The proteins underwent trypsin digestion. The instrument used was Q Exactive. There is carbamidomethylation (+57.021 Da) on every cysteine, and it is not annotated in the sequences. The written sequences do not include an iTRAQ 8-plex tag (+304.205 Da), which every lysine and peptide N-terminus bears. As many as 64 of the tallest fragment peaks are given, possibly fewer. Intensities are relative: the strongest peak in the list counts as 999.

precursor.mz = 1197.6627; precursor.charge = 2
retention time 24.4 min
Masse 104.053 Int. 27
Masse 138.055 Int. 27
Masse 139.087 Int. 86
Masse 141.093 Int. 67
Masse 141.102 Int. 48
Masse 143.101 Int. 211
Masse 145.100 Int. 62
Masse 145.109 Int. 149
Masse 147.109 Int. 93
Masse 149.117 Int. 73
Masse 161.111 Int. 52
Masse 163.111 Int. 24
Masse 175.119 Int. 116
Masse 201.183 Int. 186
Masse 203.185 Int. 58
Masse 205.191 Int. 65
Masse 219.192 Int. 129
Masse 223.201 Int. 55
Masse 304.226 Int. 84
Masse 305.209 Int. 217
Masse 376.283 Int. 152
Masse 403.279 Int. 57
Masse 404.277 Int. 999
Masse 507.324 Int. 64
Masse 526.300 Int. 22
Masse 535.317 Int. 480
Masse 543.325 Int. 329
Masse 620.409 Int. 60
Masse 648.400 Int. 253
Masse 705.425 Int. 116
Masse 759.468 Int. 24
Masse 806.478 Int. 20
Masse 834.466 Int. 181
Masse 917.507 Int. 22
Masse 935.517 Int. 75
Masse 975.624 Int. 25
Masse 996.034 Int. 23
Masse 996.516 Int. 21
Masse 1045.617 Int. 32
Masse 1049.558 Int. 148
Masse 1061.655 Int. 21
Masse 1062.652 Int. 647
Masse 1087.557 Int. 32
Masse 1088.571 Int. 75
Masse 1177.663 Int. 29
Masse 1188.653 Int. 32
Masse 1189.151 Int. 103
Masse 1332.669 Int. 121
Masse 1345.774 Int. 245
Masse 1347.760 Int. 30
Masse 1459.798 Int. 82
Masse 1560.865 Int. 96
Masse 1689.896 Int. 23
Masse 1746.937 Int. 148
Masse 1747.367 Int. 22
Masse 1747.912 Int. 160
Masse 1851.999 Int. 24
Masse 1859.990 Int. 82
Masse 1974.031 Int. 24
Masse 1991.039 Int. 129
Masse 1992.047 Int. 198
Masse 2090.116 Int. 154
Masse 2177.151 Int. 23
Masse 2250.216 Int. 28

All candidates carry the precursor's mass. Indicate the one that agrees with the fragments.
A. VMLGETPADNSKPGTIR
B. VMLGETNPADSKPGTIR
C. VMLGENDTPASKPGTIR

Candidate B, VMLGETNPADSKPGTIR.

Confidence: 99%
What each peak is: 104.053 M immonium, 175.119 y1, 305.209 tag ion, 376.283 a1, 404.277 b1, 507.324 a2, 526.300 y5-NH3, 535.317 b2, 543.325 y5, 620.409 a3, 648.400 b3, 705.425 b4, 834.466 b5, 917.507 b6-H2O, 935.517 b6, 975.624 y6, 996.034 y16^2, 1045.617 y7-NH3, 1049.558 b7, 1062.652 y7, 1177.663 y8, 1188.653 p-H2O^2, 1189.151 p-NH3^2, 1332.669 b10, 1345.774 y10, 1459.798 y11, 1560.865 y12, 1689.896 y13, 1746.937 y14, 1851.999 b12, 1859.990 y15, 1974.031 y16-NH3, 1991.039 y16, 1992.047 y16 M+1, 2090.116 b15-NH3